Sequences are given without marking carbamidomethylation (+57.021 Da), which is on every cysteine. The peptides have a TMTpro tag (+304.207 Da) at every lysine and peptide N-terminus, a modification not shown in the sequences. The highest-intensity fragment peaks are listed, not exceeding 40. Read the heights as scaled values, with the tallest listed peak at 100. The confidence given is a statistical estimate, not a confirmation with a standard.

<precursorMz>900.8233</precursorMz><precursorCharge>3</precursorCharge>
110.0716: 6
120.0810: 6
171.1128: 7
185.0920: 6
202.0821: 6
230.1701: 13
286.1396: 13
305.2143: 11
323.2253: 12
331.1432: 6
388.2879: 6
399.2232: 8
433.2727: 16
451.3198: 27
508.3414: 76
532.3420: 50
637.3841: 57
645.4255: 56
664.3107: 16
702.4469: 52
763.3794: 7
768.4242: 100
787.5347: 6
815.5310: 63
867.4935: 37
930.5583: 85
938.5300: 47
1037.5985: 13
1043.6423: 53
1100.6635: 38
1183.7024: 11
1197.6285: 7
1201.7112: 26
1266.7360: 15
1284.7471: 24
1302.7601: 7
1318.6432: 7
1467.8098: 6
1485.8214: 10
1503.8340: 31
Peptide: GAVIGIDLGTTNSCVAVMEGK (very high)
Mods: only the fixed ones
Formula: C103[13C]14H200N26[15N]4O37S2
Calculated mass: 2699.4483 Da
Mass error: -0.1 ppm
Backbone bonds with an ion: 18 of 20
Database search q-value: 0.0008
Source protein: Stress-70 protein, mitochondrial (LOC103051062, A0A9F2WH82)
Measured neutral mass: 2699.448 Da
Stretches of unproven order: G1-A2, N12-S13
Ions assigned: y1 451.3198; y2 508.3414; y3 637.3841; y4 768.4242; y5 867.4935; y6 938.5300; y7 1037.5985; y8 1197.6285; b2 433.2727; b3 532.3420; b4 645.4255; b5 702.4469; b6 815.5310; b7 930.5583; b8 1043.6423; b9 1100.6635; b10 1201.7112; b11 1302.7601; b13 1503.8340; b10-H2O 1183.7024; b11-H2O 1284.7471; b13-H2O 1485.8214; a6 787.5347; internal-AV 171.1128; internal-NS 202.0821; internal-GID 286.1396; internal-CVA 331.1432; internal-IGID 399.2232; tag ion 305.2143

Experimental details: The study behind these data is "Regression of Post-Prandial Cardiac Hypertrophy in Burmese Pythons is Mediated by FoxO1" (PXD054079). The sample is from Python bivittatus. Sample details: material: heart ventricle tissue; mixed: pooled feeding timepoints (TMT multiplex). Digested with trypsin. The peptides were measured on Q Exactive HF-X. Fragment m/z values are singly charged equivalents where a charge could be assigned, and as recorded otherwise.